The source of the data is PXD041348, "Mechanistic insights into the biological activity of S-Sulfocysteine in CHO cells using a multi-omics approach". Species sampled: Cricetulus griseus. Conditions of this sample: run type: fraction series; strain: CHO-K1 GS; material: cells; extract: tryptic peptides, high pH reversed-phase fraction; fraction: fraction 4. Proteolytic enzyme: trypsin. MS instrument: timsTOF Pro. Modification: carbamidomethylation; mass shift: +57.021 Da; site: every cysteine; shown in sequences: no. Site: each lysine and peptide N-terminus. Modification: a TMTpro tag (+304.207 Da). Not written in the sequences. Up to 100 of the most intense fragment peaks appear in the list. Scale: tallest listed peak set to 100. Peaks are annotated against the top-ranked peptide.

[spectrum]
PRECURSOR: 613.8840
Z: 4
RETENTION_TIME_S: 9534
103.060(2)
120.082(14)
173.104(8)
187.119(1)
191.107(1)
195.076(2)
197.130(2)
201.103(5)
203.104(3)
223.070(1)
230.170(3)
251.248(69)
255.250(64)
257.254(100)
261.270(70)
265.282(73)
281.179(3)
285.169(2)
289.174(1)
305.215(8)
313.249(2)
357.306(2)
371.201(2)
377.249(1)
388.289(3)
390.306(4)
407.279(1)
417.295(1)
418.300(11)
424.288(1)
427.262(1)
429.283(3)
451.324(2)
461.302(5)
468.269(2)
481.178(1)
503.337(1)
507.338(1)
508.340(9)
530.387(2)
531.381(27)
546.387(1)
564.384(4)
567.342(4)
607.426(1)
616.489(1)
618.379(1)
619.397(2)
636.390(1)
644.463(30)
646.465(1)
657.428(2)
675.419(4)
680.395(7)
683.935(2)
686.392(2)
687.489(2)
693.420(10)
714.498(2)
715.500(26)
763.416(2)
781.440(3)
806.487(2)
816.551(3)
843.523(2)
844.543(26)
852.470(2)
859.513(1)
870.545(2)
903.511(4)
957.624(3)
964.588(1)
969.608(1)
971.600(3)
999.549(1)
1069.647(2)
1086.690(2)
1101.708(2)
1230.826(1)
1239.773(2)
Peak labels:
ion	m/z
cleaved tag	305.22
a1	390.31
b1	418.30
y1	451.32
y2	508.34
b2	531.38
y3	636.39
b3	644.46
y7-NH3++	675.42
y7++	683.94
y4	693.42
b4	715.50
a5	816.55
b5	844.54
b6	957.62
b12-NH3++	964.59
Candidate sequences:
* ILLAELEQLKGQGK (0.99)
Bond coverage: 11 of 13
Organism: Cricetulus griseus